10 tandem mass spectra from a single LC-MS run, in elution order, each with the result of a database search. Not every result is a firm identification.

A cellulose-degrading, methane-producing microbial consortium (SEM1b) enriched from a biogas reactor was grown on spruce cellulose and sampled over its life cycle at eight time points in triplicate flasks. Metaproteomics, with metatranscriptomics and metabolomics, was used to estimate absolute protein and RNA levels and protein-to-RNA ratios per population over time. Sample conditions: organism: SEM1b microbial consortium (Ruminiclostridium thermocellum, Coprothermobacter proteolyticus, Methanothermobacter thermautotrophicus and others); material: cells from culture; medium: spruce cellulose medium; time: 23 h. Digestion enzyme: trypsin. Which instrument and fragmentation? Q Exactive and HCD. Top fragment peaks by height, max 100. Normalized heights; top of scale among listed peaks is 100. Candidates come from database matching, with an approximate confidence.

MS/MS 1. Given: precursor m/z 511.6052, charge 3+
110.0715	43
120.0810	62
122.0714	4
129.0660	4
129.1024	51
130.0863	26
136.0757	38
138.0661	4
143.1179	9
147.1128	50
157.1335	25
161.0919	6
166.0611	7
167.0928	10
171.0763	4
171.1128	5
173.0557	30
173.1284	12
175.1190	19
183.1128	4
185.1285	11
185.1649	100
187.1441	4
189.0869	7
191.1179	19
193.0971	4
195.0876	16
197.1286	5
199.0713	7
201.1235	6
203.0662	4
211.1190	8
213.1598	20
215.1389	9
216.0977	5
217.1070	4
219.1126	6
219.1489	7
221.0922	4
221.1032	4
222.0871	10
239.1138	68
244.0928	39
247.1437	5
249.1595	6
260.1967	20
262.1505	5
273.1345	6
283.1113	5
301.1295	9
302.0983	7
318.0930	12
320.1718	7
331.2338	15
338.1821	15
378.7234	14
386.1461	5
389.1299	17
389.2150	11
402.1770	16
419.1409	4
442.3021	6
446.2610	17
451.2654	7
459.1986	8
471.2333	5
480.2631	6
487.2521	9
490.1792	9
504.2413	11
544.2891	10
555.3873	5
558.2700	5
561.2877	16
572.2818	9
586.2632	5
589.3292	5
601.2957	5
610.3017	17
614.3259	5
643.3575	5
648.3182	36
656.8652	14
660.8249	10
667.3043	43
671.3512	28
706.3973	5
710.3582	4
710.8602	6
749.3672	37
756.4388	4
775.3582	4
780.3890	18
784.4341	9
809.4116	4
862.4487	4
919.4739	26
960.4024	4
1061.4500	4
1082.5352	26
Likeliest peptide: no reliable match

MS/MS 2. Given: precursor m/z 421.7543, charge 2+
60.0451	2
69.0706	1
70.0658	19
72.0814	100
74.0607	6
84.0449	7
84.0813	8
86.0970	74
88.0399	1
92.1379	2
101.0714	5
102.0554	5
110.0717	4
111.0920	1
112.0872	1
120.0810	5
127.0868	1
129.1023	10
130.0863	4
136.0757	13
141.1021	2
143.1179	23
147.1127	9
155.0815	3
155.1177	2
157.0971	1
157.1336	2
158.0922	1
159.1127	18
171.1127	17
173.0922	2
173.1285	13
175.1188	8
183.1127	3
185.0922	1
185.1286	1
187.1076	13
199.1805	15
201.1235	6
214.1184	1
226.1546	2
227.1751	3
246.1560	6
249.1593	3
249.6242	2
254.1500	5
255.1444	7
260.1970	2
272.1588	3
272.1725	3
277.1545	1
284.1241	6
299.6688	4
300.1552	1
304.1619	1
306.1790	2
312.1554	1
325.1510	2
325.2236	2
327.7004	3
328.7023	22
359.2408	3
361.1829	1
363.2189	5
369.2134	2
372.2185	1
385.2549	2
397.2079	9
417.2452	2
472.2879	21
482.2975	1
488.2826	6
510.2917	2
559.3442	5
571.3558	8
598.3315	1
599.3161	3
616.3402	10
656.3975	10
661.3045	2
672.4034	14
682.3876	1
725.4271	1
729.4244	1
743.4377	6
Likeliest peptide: VSPGQ(+0.98)LIK [weak, 60%]
Peak assignments: 60.05 (immonium S), 70.07 (immonium P), 72.08 (immonium V), 84.08 (immonium K-NH3), 86.10 (immonium L/I), 127.09 (internal PG-CO), 129.10 (y1-H2O), 130.09 (y1-NH3), 147.11 (y1), 155.08 (internal PG), 157.10 (internal SP-CO), 159.11 (a2), 185.09 (internal SP), 187.11 (b2), 199.18 (internal LI-CO), 227.18 (internal LI), 260.20 (y2), 284.12 (internal PGQ(+0.98)), 300.16 (internal GQ(+0.98)L), 328.70 (y6^2), 372.22 (y7^2), 397.21 (internal PGQ(+0.98)L), 510.29 (internal PGQ(+0.98)LI), 559.34 (y5), 656.40 (y6)

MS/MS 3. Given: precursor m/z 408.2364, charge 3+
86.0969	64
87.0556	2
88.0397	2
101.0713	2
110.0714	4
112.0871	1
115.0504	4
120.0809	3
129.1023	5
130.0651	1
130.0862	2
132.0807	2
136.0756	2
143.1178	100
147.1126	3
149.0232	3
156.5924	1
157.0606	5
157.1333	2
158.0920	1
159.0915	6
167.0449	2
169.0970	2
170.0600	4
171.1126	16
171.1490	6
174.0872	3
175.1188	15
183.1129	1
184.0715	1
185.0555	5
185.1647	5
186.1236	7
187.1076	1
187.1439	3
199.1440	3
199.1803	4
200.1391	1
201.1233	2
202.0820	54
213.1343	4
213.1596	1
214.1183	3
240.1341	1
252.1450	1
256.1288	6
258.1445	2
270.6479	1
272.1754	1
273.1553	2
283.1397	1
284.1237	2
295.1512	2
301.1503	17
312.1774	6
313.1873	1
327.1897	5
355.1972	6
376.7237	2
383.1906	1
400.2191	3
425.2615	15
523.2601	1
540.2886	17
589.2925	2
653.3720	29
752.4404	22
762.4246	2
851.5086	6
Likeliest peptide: (+57.02)-GVGTVVLDIHR [strong, 85%]
Mods: carbamidomethylation on the N-terminus | Formula: C53H91N17O16 | Taxon: Tepidanaerobacter acetatoxydans
Peak assignments: 86.10 (immonium L/I), 87.06 (a1), 88.04 (immonium D), 110.07 (immonium H), 112.09 (immonium R-NH3), 115.05 (b1), 156.59 (y2^2), 158.09 (y1-NH3), 171.15 (internal VV-CO), 175.12 (y1), 183.11 (internal TV-H2O), 185.16 (internal VL-CO), 186.12 (a2), 199.14 (internal VV), 201.12 (internal TV), 213.13 (y3^2), 213.16 (internal VL), 214.12 (b2), 240.13 (internal VGT-H2O), 258.14 (internal VGT), 270.65 (y4^2), 295.15 (y2-NH3), 312.18 (y2), 327.19 (y5^2), 376.72 (y6^2), 425.26 (y3), 523.26 (y4-NH3), 540.29 (y4), 653.37 (y5), 752.44 (y6), 851.51 (y7)

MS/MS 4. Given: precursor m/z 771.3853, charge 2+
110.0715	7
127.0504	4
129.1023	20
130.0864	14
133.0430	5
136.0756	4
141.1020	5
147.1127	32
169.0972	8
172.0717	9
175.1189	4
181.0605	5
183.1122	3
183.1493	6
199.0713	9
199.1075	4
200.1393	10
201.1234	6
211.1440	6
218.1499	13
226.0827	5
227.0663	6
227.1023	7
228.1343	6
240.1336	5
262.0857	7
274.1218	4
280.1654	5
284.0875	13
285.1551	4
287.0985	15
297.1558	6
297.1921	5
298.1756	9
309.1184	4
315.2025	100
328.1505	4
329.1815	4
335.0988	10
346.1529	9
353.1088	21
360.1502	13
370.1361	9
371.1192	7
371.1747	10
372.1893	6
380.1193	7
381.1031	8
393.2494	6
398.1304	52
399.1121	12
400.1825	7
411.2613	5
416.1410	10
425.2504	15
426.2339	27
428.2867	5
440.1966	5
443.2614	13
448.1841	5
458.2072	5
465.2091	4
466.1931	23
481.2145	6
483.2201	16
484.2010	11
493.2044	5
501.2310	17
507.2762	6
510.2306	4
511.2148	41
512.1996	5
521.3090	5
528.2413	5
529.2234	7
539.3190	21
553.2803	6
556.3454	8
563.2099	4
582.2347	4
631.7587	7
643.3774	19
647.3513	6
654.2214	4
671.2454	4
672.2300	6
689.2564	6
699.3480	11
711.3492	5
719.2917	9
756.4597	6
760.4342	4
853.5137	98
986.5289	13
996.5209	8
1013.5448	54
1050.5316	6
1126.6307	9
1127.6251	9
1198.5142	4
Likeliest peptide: EN(+0.98)GNIC(+57.02)PLSIQPAK [strong, 95%]
Mods: deamidation on N2 and carbamidomethylation on C6 | Formula: C65H108N18O23S | Taxon: Acetivibrio thermocellus
Peak assignments: 129.10 (y1-H2O), 130.09 (y1-NH3), 133.04 (immonium C(cam)), 141.10 (internal PA-CO), 147.11 (y1), 169.10 (internal PA), 172.07 (internal GN), 183.15 (internal PL-CO), 200.14 (y2-H2O), 201.12 (y2-NH3), 211.14 (internal PL), 218.15 (y2), 227.07 (b2-H2O), 228.13 (internal NI), 274.12 (internal IC(+57.02)), 284.09 (b3-H2O), 285.16 (internal GNI), 287.10 (internal N(+0.98)GN), 297.16 (internal QPA), 297.19 (y3-H2O), 298.18 (y3-NH3), 315.20 (y3), 329.18 (internal SIQ), 371.17 (internal IC(+57.02)P), 398.13 (b4-H2O), 399.11 (b4-NH3), 400.18 (internal N(+0.98)GNI), 411.26 (internal PLSI), 416.14 (b4), 425.25 (y4-H2O), 426.23 (y4-NH3), 443.26 (y4), 458.21 (internal C(+57.02)PLS), 501.23 (a5), 507.28 (y9^2), 511.21 (b5-H2O), 512.20 (b5-NH3), 529.22 (b5), 539.32 (y5-NH3), 556.35 (y5), 643.38 (y6), 671.25 (b6-H2O), 672.23 (b6-NH3), 689.26 (b6), 756.46 (y7), 853.51 (y8), 996.52 (y9-NH3), 1013.54 (y9), 1126.63 (y10), 1127.63 (y10 M+1)

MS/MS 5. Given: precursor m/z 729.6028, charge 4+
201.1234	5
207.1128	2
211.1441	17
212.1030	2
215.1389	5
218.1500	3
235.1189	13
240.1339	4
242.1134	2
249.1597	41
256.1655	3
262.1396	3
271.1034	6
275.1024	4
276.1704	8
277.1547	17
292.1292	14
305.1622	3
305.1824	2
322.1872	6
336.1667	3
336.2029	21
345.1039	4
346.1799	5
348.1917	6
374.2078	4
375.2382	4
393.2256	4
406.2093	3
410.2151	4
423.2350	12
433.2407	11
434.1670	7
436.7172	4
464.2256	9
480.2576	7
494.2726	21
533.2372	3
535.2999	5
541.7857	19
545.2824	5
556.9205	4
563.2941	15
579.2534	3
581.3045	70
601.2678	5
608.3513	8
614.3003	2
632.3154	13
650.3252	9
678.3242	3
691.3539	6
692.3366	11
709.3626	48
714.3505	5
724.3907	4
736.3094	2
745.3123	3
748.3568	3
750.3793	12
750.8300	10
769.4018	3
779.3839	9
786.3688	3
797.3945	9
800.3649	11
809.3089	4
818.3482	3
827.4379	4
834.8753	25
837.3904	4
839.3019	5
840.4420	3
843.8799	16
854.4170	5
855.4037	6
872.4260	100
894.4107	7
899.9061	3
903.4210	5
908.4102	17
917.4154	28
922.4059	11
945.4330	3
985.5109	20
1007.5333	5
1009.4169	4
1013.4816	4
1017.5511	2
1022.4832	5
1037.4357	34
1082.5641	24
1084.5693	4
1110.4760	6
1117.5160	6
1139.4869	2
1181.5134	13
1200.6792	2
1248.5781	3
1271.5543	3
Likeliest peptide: VVHGSKC(+47.98)YDPHTGAVSFPIYQSATFR [strong, 85%]
Mods: trioxidation on C7 | Formula: C130H191N35O40S | Taxon: Acetivibrio thermocellus
Peak assignments: 211.14 (internal PI), 235.12 (internal PH), 249.16 (internal IY-CO), 277.15 (internal IY), 292.13 (internal YQ), 305.16 (y2-NH3), 322.19 (y2), 336.17 (internal PHT), 336.20 (b3), 346.18 (y6-H2O^2), 374.21 (internal PIY), 393.23 (b4), 406.21 (y3-NH3), 410.22 (internal HGSK), 423.24 (y3), 436.72 (y7^2), 464.23 (internal PHTGA), 480.26 (b5), 494.27 (y4), 541.79 (y9^2), 563.29 (y5-H2O), 581.30 (y5), 608.35 (b6), 650.33 (y11-NH3^2), 691.35 (y6-H2O), 692.34 (y6-NH3), 709.36 (y6), 750.83 (b14^2), 800.36 (b15^2), 834.88 (b16-H2O^2), 843.88 (b16^2), 854.42 (y7-H2O), 855.40 (y7-NH3), 872.43 (y7), 894.41 (a8), 908.41 (b17-H2O^2), 917.42 (b17^2), 922.41 (b8), 985.51 (y8), 1013.48 (b19-H2O^2), 1022.48 (b19^2), 1037.44 (b9), 1082.56 (y9), 1271.55 (b11)

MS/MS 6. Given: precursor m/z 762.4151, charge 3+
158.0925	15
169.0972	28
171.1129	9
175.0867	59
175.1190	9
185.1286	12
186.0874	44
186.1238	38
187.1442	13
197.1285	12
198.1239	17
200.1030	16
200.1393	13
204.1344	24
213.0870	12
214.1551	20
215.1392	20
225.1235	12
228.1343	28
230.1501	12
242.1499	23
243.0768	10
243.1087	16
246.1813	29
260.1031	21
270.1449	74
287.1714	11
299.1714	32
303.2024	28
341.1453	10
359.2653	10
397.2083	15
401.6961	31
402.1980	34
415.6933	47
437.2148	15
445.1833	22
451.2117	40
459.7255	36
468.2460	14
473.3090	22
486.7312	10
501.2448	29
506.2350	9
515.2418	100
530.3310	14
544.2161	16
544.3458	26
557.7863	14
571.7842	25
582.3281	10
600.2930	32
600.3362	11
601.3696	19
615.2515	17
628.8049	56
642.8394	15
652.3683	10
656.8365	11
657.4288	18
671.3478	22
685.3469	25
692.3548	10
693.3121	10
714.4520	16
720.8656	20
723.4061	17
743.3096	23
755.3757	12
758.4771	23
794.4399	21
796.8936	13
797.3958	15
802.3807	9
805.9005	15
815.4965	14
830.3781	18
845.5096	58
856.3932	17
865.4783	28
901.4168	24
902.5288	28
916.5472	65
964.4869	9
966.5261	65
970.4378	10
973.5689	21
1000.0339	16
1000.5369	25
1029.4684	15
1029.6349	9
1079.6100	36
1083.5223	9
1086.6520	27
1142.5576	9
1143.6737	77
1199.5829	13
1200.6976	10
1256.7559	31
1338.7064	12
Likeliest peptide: TK(+57.02)DSFGHAQLGGLASTLANIVK [weak, 55%] or (+57.02)-TKDSFGHAQLGGLASTLANIVK [very weak, 15%]
Peak assignments for the leading candidate: 158.09 (internal AN-CO), 171.11 (internal LG), 185.13 (internal LA), 186.09 (internal AN), 187.14 (internal TL-CO), 197.13 (internal TL-H2O), 200.10 (internal AQ), 200.14 (internal NI-CO), 214.16 (internal QL-CO), 215.14 (internal TL), 228.13 (internal NI), 242.15 (internal QL), 246.18 (y2), 270.14 (b2-NH3), 287.17 (b2), 299.17 (internal QLG), 359.27 (y3), 402.20 (b3), 415.69 (b7^2), 451.21 (b8^2), 473.31 (y4), 506.24 (b9-H2O^2), 515.24 (b9^2), 544.35 (y5), 571.78 (b10^2), 600.29 (b11^2), 628.80 (b12^2), 657.43 (y6), 685.35 (b13^2), 720.87 (b14^2), 755.38 (b15-H2O^2), 758.48 (y7), 802.38 (a7), 805.90 (b16-H2O^2), 830.38 (b7), 845.51 (y8), 901.42 (b8), 916.55 (y9), 1000.03 (y20^2), 1000.54 (y20^2 M+1), 1029.47 (b9), 1029.63 (y10), 1086.65 (y11), 1142.56 (b10), 1143.67 (y12), 1199.58 (b11), 1256.76 (y13)

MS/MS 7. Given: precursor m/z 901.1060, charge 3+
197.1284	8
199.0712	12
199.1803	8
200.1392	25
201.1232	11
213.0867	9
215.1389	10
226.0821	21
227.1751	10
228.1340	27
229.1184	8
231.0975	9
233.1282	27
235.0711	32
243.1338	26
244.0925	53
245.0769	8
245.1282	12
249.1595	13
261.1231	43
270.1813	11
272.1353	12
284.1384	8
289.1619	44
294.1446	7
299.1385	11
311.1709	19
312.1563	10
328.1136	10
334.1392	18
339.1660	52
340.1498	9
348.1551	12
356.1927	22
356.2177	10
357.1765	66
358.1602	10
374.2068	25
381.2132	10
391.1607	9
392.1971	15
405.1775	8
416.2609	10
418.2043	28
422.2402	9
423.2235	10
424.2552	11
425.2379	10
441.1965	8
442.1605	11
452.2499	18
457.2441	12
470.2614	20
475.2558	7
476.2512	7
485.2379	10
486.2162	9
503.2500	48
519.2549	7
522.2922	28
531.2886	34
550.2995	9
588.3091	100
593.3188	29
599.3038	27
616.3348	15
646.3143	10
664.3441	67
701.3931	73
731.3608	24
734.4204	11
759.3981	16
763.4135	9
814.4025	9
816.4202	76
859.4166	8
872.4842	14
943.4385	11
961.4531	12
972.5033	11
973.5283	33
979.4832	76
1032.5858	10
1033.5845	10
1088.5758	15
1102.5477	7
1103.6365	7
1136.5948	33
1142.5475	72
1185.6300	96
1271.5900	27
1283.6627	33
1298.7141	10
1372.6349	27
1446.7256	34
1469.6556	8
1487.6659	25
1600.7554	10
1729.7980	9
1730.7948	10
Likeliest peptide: ENLLEPYIELN(+0.98)TEYYDLGLENR [very strong, 98%]
Mods: deamidation on N11 | Formula: C121H181N27O43 | Taxon: Acetivibrio thermocellus
Peak assignments: 199.18 (internal LL-CO), 200.14 (internal NL-CO), 201.12 (internal LN(+0.98)-CO), 213.09 (internal TE-H2O), 215.14 (internal LE-CO), 226.08 (b2-H2O), 227.18 (internal LL), 228.13 (internal NL), 229.12 (internal LN(+0.98)), 231.10 (internal TE), 233.13 (internal PY-CO), 243.13 (internal LE), 244.09 (b2), 261.12 (internal PY), 272.14 (y2-NH3), 289.16 (y2), 339.17 (b3-H2O), 340.15 (b3-NH3), 356.22 (internal LLE), 357.18 (b3), 358.16 (internal ELN(+0.98)), 374.21 (internal PYI), 418.20 (y3), 442.16 (internal YYD), 452.25 (b4-H2O), 470.26 (b4), 503.25 (internal LEPY), 531.29 (y4), 588.31 (y5), 599.30 (b5), 616.33 (internal PYIEL), 701.39 (y6), 731.36 (internal PYIELN(+0.98)), 816.42 (y7), 859.42 (b7), 972.50 (b8), 979.48 (y8), 1142.55 (y9), 1271.59 (y10), 1372.63 (y11), 1469.66 (y12-H2O), 1487.67 (y12), 1600.76 (y13), 1729.80 (y14), 1730.79 (y14 M+1)

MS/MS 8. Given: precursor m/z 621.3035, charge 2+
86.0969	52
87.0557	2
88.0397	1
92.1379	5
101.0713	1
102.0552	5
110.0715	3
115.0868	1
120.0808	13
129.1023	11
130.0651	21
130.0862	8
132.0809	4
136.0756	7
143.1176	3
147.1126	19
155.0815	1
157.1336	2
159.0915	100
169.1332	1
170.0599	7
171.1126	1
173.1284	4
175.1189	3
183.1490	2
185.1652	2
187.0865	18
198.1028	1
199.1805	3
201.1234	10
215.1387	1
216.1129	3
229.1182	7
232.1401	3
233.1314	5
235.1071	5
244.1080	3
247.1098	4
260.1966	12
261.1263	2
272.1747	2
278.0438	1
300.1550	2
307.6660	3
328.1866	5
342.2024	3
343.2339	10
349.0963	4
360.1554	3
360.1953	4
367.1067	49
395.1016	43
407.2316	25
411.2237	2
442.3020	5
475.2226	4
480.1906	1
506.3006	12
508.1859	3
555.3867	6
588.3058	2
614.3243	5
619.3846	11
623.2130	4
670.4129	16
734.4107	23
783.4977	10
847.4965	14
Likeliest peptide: C(+47.98)GWLDLVM(+15.99)IK [moderate, 80%]
Peak assignments: 86.10 (immonium L/I), 88.04 (immonium D), 129.10 (y1-H2O), 130.09 (y1-NH3), 147.11 (y1), 159.09 (immonium W), 201.12 (internal LD-CO), 216.11 (internal GW-CO), 229.12 (internal LD), 233.13 (internal M(+15.99)I-CO), 244.11 (internal GW), 247.11 (internal VM(+15.99)), 260.20 (y2), 261.13 (internal M(+15.99)I), 328.19 (internal DLV), 342.20 (internal LDL), 343.23 (y3-CH4SO), 360.20 (internal LVM(+15.99)), 367.11 (a3), 395.10 (b3), 407.23 (y3), 442.30 (y4-CH4SO), 475.22 (internal DLVM(+15.99)), 480.19 (a4), 506.30 (y4), 508.19 (b4), 555.39 (y5-CH4SO), 619.38 (y5), 623.21 (b5), 670.41 (y6-CH4SO), 734.41 (y6), 783.50 (y7-CH4SO), 847.50 (y7)

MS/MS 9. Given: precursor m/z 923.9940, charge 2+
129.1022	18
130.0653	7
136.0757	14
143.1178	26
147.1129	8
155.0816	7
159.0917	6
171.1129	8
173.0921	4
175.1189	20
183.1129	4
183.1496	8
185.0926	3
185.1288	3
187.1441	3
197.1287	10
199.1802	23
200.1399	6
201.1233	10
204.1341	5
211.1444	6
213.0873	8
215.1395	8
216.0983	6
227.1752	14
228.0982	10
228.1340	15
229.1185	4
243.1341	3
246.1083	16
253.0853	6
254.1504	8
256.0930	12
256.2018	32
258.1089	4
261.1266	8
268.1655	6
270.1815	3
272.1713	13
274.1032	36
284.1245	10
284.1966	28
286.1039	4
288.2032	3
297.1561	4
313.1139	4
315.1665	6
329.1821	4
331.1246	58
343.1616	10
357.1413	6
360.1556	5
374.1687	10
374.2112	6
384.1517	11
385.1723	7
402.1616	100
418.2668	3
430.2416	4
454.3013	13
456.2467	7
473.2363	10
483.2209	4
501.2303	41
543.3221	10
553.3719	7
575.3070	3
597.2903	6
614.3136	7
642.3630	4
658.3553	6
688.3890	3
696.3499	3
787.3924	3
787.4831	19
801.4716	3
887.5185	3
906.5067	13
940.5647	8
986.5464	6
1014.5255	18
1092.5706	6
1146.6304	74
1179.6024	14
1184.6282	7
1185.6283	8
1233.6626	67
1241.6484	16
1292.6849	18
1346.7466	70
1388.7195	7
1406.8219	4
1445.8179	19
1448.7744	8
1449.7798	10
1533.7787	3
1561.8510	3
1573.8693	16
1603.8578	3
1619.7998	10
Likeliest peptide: (+57.02)-SEGAVLSPFDSWLILR [weak, 60%] or SE(+57.02)GAVLSPFDSWLILR [very weak, 10%]
Peak assignments for the leading candidate: 143.12 (internal AV-CO), 159.09 (immonium W), 171.11 (internal AV), 175.12 (y1), 183.11 (internal LS-H2O), 185.09 (internal SP), 199.18 (internal LI-CO), 201.12 (internal LS), 227.18 (internal LI), 228.13 (internal GAV), 246.11 (a2), 256.09 (b2-H2O), 258.11 (internal EGA), 274.10 (b2), 284.20 (internal AVL), 288.20 (y2), 313.11 (b3-H2O), 331.12 (b3), 360.16 (internal PFD), 374.17 (a4), 384.15 (b4-H2O), 402.16 (b4), 473.24 (a5), 483.22 (b5-H2O), 501.23 (b5), 614.31 (b6), 787.48 (y6), 1146.63 (y9), 1233.66 (y10), 1346.75 (y11), 1445.82 (y12), 1573.87 (y14)

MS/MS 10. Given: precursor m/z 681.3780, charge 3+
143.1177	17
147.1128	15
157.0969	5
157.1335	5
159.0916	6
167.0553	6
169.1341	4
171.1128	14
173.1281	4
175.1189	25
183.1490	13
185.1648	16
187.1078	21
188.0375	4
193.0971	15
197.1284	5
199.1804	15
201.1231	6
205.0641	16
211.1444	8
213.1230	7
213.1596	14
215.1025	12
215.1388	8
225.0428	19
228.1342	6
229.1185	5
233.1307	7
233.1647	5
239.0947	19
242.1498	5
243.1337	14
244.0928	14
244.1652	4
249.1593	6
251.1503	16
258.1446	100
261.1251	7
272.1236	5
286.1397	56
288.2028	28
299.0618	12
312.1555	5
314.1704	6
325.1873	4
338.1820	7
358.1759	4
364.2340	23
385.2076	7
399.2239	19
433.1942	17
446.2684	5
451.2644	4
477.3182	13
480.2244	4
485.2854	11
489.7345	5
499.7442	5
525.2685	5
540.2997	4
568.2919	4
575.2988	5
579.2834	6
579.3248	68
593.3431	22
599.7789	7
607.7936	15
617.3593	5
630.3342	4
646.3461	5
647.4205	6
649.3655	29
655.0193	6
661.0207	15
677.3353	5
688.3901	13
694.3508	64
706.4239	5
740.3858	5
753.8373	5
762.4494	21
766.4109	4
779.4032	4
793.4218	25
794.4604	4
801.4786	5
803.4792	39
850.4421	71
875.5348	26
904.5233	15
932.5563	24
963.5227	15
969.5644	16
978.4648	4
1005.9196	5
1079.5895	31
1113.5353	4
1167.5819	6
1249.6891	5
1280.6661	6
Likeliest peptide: (+57.02)-DIILHIIGM(+15.99)IGVDGALYR [weak, 55%] or D(+57.02)IILHIIGM(+15.99)IGVDGALYR [very weak, 10%]
Peak assignments for the leading candidate: 143.12 (internal IG-CO), 157.10 (internal GV), 171.11 (internal IG), 175.12 (y1), 187.11 (internal VD-CO), 205.06 (internal GM(+15.99)), 215.10 (internal VD), 233.13 (internal M(+15.99)I-CO), 242.15 (internal GAL), 244.09 (internal DGA), 251.15 (internal LH), 258.14 (a2), 261.13 (internal M(+15.99)I), 272.12 (internal GVD), 286.14 (b2), 325.19 (b5^2), 338.18 (y2), 364.23 (internal ILH), 385.21 (internal IGVD), 399.22 (b3), 451.26 (y3), 477.32 (internal IILH), 540.30 (b9^2), 579.32 (y5), 649.37 (b5), 694.35 (y6), 762.45 (b6), 793.42 (y7), 850.44 (y8), 875.53 (b7), 932.56 (b8), 963.52 (y9), 1079.59 (b9), 1167.58 (y11), 1249.69 (b11), 1280.67 (y12)